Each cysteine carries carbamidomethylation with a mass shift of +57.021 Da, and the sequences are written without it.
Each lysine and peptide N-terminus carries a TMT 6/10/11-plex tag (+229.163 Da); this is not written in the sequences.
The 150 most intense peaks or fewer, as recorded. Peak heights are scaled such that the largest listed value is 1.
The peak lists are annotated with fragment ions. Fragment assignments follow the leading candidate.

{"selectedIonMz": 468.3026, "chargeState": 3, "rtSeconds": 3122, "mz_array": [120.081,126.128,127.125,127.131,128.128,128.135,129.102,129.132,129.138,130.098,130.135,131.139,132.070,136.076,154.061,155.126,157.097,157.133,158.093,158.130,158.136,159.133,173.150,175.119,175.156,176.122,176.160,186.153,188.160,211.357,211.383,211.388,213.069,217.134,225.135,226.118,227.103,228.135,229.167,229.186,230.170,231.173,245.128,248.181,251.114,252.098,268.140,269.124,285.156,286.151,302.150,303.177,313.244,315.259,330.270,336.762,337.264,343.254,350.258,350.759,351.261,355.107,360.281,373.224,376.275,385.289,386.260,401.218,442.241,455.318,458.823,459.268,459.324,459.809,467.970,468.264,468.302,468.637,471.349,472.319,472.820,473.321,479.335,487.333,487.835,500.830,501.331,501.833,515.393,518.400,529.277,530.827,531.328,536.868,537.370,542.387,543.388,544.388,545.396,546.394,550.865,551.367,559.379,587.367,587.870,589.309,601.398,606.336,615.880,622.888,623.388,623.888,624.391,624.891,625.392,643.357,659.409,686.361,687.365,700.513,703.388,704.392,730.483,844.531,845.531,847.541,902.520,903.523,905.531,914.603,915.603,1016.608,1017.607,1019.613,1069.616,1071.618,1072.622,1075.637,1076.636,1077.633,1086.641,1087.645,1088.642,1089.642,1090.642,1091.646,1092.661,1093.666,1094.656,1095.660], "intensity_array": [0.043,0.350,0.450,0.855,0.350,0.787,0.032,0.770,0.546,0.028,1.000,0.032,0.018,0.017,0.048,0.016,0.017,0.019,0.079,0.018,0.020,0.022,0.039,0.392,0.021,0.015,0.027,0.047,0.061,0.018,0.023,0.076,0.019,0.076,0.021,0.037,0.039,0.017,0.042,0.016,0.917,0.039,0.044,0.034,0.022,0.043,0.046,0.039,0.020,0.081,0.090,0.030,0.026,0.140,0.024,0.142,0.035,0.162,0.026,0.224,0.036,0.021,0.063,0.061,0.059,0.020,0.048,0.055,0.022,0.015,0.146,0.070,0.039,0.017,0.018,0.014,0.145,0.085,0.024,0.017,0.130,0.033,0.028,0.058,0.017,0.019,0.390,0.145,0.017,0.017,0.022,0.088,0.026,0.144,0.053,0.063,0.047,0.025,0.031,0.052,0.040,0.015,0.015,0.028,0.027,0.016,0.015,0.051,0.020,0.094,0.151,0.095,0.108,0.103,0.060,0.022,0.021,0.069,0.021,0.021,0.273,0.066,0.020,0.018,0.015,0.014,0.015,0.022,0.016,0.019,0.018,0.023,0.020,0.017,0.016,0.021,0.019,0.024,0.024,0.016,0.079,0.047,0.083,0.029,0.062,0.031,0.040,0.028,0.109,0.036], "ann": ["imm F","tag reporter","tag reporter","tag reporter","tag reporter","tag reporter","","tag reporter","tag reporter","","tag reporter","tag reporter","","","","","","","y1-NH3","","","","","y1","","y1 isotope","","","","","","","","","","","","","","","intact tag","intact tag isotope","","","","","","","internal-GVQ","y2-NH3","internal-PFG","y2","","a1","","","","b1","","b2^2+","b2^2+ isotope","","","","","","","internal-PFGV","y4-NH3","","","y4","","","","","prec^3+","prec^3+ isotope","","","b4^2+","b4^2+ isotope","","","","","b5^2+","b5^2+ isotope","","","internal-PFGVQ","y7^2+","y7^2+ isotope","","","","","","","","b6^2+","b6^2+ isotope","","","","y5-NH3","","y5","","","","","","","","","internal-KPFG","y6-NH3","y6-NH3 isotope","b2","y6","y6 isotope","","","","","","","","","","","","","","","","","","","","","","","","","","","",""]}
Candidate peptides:
1. LKPFGVQR | 99%
PTMs: only the fixed ones; Theoretical neutral mass: 1401.8862 Da; Precursor mass error: -0.2 ppm; Bonds covered: 7 of 7; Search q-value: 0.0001; Protein match: Glyoxylate reductase/hydroxypyruvate reductase (Grhpr, Q91Z53); Protein's organism: Mus musculus; Precursor neutral mass: 1401.886 Da; Order not fixed by the main ion series: none

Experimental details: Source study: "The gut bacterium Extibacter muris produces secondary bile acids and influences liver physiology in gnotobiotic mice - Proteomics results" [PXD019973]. The specimen is from Mus musculus. Mice were colonized from birth with the minimal microbiota Oligo-MM with or without Extibacter muris and fed a low-fat or high-fat diet for eight weeks. Liver proteomes were measured by TMT-labelled untargeted proteomics to assess the effect of E. muris colonization. Experimental condition: material: liver. Cleaved with trypsin. Run on Q Exactive HF.